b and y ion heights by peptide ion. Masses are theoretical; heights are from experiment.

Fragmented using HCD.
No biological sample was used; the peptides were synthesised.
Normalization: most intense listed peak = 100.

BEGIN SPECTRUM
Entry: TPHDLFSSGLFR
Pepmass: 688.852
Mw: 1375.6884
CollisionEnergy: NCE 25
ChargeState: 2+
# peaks
199.11/1 [b_2]
336.17/2 [b_3]
564.28/1 [b_5]
589.80/100 [y_10^2+]
638.33/5 [y_11^2+]
666.36/3 [y_6]
813.43/4 [y_7]
926.51/4 [y_8]
1041.54/5 [y_9]
1178.60/2 [y_10]
END SPECTRUM

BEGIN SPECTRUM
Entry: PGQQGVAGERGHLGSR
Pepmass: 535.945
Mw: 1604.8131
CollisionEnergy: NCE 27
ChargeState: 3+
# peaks
155.08/9 [b_2]
175.12/3 [y_1]
283.14/18 [b_3]
391.72/4 [y_7^2+]
411.20/9 [b_4]
432.26/2 [y_4]
468.22/1 [b_5]
484.75/8 [y_9^2+]
520.27/18 [y_10^2+]
567.29/2 [b_6]
569.81/8 [y_11^2+]
587.79/3 [b_12^2+]
598.32/63 [y_12^2+]
626.34/2 [y_6]
638.33/1 [b_7]
644.33/1 [b_13^2+]
662.35/54 [y_13^2+]
716.36/2 [b_15^2+]
726.38/33 [y_14^2+]
754.89/100 [y_15^2+]
END SPECTRUM

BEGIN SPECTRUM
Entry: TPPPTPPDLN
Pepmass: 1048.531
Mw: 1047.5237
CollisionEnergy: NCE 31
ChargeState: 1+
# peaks
199.11/9 [b_2]
296.16/13 [b_3]
393.21/7 [b_4]
458.22/6 [y_4]
494.26/5 [b_5]
555.28/100 [y_5]
656.33/4 [y_6]
753.38/6 [y_7]
803.39/4 [b_8]
850.43/63 [y_8]
916.48/3 [b_9]
947.48/16 [y_9]
END SPECTRUM

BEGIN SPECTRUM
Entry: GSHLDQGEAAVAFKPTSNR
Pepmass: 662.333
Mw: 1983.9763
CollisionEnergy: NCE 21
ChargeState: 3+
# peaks
282.12/50 [b_3]
395.20/50 [b_4]
533.25/17 [b_11^2+]
574.29/83 [y_5]
674.35/33 [y_13^2+]
738.38/33 [y_14^2+]
795.90/100 [y_15^2+]
849.46/17 [y_7]
852.44/67 [y_16^2+]
END SPECTRUM

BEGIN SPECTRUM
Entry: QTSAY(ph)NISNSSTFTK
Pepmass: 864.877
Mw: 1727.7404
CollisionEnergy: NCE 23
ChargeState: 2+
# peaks
147.11/5 [y_1]
230.11/17 [b_2]
248.16/14 [y_2]
395.23/13 [y_3]
496.28/5 [y_4]
583.31/12 [y_5]
670.34/14 [y_6]
706.81/11 [y_12^2+]
750.32/21 [y_13^2+]
784.38/18 [y_7]
858.34/5 [b_7]
871.42/100 [y_8]
984.50/21 [y_9]
1098.54/35 [y_10]
1341.57/25 [y_11]
1412.61/14 [y_12]
1499.64/25 [y_13]
END SPECTRUM

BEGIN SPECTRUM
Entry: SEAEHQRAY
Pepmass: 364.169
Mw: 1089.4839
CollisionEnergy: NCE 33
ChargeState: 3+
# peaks
182.08/17 [y_1]
217.08/13 [b_2]
253.12/6 [y_2]
337.67/73 [y_5^2+]
402.19/7 [y_6^2+]
409.22/31 [y_3]
437.71/15 [y_7^2+]
502.23/6 [y_8^2+]
537.28/100 [y_4]
674.34/60 [y_5]
803.38/18 [y_6]
END SPECTRUM

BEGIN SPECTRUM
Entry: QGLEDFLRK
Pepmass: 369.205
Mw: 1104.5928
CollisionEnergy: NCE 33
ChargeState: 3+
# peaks
147.11/18 [y_1]
186.09/2 [b_2]
208.65/5 [y_3^2+]
282.19/47 [y_4^2+]
299.17/2 [b_3]
303.21/43 [y_2]
339.70/16 [y_5^2+]
404.22/15 [y_6^2+]
416.30/100 [y_3]
460.76/2 [y_7^2+]
480.25/4 [b_8^2+]
489.27/3 [y_8^2+]
563.37/63 [y_4]
678.39/46 [y_5]
807.44/30 [y_6]
END SPECTRUM

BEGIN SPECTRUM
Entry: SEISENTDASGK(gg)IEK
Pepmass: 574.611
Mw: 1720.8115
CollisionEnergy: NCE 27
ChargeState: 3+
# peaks
147.11/11 [y_1]
217.08/100 [b_2]
276.16/10 [y_2]
330.17/13 [b_3]
388.22/5 [y_6^2+]
389.24/10 [y_3]
417.20/4 [b_4]
423.74/3 [y_7^2+]
481.25/3 [y_8^2+]
531.77/3 [y_9^2+]
546.24/3 [b_5]
588.80/16 [y_10^2+]
631.38/5 [y_4]
653.32/14 [y_11^2+]
660.28/7 [b_6]
688.40/16 [y_5]
696.83/59 [y_12^2+]
753.38/58 [y_13^2+]
775.43/40 [y_6]
846.47/32 [y_7]
876.36/4 [b_8]
961.49/31 [y_8]
1062.54/12 [y_9]
1176.59/10 [y_10]
1305.63/3 [y_11]
1392.66/2 [y_12]
END SPECTRUM

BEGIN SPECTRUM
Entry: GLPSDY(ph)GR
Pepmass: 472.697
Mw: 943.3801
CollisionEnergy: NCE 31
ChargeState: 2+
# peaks
171.11/3 [b_2]
175.12/1 [y_1]
387.64/100 [y_6^2+]
475.17/6 [y_3]
590.20/11 [y_4]
677.23/36 [y_5]
774.28/20 [y_6]
END SPECTRUM

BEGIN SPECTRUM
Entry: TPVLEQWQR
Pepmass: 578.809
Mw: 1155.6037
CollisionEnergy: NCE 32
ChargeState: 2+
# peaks
175.12/11 [y_1]
199.11/30 [b_2]
298.18/33 [b_3]
303.18/7 [y_2]
411.26/9 [b_4]
430.22/1 [y_6^2+]
479.76/1 [y_7^2+]
489.26/14 [y_3]
528.29/38 [y_8^2+]
540.30/3 [b_5]
617.32/30 [y_4]
668.36/2 [b_6]
746.36/63 [y_5]
859.44/100 [y_6]
958.51/47 [y_7]
1055.56/7 [y_8]
END SPECTRUM

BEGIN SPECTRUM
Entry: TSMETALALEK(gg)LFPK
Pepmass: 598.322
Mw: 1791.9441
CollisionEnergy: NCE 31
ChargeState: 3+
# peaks
147.11/12 [y_1]
189.09/51 [b_2]
244.17/100 [y_2]
373.73/3 [y_5^2+]
391.23/55 [y_3]
438.25/7 [y_6^2+]
449.17/6 [b_4]
494.79/18 [y_7^2+]
504.32/17 [y_4]
530.31/8 [y_8^2+]
550.22/2 [b_5]
586.86/6 [y_9^2+]
621.25/14 [b_6]
622.37/9 [y_10^2+]
672.90/13 [y_11^2+]
734.34/8 [b_7]
737.42/17 [y_12^2+]
746.46/34 [y_5]
802.94/19 [y_13^2+]
805.38/10 [b_8]
846.46/9 [y_14^2+]
875.50/60 [y_6]
918.46/3 [b_9]
988.58/55 [y_7]
1059.62/66 [y_8]
1172.70/22 [y_9]
1243.74/9 [y_10]
1344.79/7 [y_11]
END SPECTRUM